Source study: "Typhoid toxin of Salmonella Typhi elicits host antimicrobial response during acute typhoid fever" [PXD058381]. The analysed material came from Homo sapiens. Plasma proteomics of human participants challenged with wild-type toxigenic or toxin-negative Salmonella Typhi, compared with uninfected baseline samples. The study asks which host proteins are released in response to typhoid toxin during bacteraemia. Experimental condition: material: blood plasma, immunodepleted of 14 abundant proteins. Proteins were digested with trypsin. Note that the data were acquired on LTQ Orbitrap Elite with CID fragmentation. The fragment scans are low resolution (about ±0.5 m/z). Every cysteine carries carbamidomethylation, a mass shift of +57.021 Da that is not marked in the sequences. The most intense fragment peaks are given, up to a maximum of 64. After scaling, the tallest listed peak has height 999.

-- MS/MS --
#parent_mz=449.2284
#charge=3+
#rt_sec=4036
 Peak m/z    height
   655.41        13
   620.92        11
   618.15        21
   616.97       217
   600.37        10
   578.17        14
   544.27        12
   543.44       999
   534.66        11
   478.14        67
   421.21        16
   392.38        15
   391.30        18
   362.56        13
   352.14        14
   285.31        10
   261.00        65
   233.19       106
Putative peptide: EERANLSSQALQ 55%
Annotated peaks: 543.44 = b10++